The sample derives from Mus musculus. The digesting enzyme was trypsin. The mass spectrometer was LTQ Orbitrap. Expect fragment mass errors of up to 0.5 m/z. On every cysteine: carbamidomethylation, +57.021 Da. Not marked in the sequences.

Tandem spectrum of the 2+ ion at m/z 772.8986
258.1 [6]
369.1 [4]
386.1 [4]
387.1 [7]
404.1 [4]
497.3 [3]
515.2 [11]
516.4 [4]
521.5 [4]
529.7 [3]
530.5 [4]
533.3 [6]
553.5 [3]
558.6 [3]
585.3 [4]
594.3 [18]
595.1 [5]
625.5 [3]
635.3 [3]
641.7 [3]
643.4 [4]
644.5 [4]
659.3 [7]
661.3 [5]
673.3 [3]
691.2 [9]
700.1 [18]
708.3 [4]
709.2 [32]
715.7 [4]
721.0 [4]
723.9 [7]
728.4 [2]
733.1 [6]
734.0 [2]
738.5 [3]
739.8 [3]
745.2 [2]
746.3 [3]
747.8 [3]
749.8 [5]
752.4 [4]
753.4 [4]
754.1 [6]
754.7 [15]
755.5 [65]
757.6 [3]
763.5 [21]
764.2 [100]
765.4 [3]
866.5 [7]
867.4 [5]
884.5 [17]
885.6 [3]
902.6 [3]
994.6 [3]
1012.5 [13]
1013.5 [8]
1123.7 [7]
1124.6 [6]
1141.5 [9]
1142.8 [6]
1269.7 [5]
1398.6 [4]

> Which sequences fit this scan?
EVEERLQKEQEK
Confidence in the match: 99%

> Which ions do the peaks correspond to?
m/z 258.1: y2-H2O
m/z 387.1: y3-NH3
m/z 404.1: y3
m/z 515.2: y4-H2O
m/z 533.3: y4
m/z 594.3: y9^2+
m/z 661.3: y5
m/z 728.4: a6
m/z 738.5: b6-H2O
m/z 764.2: precursor-H2O^2+
m/z 866.5: b7-H2O
m/z 884.5: b7
m/z 885.6: b7 isotope
m/z 902.6: y7
m/z 994.6: b8-H2O
m/z 1012.5: b8
m/z 1013.5: b8 isotope
m/z 1123.7: b9-H2O
m/z 1141.5: b9
m/z 1269.7: b10
m/z 1398.6: b11

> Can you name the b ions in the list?
b7, b8, b9, b10 and b11.